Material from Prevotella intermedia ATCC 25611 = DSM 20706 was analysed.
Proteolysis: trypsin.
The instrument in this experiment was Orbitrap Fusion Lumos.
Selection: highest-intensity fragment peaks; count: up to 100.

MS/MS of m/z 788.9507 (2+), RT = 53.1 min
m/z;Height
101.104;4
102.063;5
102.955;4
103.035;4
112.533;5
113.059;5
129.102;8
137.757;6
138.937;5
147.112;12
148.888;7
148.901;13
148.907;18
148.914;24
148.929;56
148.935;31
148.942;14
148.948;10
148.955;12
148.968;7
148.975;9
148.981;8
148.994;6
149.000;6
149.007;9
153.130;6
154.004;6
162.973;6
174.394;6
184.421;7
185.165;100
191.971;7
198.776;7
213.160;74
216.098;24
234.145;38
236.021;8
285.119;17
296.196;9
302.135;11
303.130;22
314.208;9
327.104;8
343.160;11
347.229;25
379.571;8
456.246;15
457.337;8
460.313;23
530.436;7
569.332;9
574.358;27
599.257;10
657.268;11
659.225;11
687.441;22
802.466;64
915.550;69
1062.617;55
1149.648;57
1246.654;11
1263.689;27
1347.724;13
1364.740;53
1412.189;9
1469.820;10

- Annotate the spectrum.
  * 147.11 = y1 +K
* 234.15 = y2 +S
* 347.23 = y3 +I
* 460.31 = y4 +L
* 574.36 = y5 +N
* 687.44 = y6 +L
* 802.47 = y7 +D
* 915.55 = y8 +L
* 1062.62 = y9 +F
* 1149.65 = y10 +S
* 1263.69 = y11 +N
* 1364.74 = y12 +T
* 213.16 = b2 +VL
* 314.21 = b3 +T
* 129.10 = y1-H2O
* 1246.65 = y11-NH3
* 1347.72 = y12-NH3
* 296.20 = b3-H2O
* 185.17 = a2
* 216.10 = TN internal
* 285.12 = TNS-H2O internal
* 303.13 = TNS internal
* 343.16 = DLN internal
* 456.25 = LDLN internal

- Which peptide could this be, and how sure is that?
  #1 VLTNSFLDLNLISK [0.99]

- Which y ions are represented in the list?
  y1, y2, y3, y4, y5, y6, y7, y8, y9, y10, y11 and y12.

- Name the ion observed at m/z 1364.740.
  The peak at m/z 1364.740 is the ion y12, which here means the last 12 residues (TNSFLDLNLISK), charge 1+.